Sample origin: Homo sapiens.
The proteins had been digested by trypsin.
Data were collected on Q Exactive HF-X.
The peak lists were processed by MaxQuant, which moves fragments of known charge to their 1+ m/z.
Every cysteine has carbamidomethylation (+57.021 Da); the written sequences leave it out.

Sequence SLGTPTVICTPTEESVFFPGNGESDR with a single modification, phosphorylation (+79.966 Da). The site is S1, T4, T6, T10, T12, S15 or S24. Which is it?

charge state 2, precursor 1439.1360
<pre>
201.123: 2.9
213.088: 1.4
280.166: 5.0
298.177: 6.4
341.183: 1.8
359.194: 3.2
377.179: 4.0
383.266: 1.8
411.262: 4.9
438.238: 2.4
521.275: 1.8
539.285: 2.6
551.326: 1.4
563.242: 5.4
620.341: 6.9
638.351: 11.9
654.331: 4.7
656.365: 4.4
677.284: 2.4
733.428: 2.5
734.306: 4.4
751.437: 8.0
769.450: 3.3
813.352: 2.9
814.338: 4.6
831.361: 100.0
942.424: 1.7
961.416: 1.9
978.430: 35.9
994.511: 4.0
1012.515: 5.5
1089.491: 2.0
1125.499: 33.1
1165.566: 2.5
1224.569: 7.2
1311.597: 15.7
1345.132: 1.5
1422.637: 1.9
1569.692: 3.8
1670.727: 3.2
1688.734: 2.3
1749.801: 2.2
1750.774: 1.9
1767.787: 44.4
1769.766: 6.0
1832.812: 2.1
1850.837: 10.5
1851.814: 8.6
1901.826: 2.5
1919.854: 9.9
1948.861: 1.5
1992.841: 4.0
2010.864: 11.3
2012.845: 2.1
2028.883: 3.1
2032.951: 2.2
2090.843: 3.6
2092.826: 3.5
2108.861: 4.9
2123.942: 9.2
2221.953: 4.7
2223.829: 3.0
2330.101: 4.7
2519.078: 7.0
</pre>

The evidence from y15 at 1670.727 and y16 at 1767.787 fits T10 and not T12. Ion evidence (b7 at 656.365, b8 at 769.450 and y18 at 2108.861) fits T10, not T6. With the modification on T10 there is a fit to y12 at 1311.597, y14 at 1569.692 and y16 at 1767.787; with it on S15 there is not. The modification is on T10: SLGTPTVICT(ph)PTEESVFFPGNGESDR.

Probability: 99%
Labelled peaks:
y8	831.361
y16	1767.787
y9	978.430
y10	1125.499
y12	1311.597
b7-H2O	638.351
y18-H3PO4	2010.864
y17-H3PO4	1850.837
y19-H3PO4	2123.942
b8-H2O	751.437
y11	1224.569
y22	2519.078
int(PTV)	298.177
b10-H3PO4	1012.515
y5	563.242
int(PTV-H2O)	280.166
y18	2108.861
int(PTVI)	411.262
y8-NH3	814.338
y7	734.306
b7	656.365
y3	377.179
y14	1569.692
y18-H2O	2090.843
b8	769.450
b4	359.194
y15	1670.727
b18-H2O	2028.883
b2	201.123
y8-H2O	813.352
b6-H2O	539.285
b5-H2O	438.238
y6	677.284
y16-NH3	1750.774
y13-H2O	1422.637
y9-NH3	961.416
b4-H2O	341.183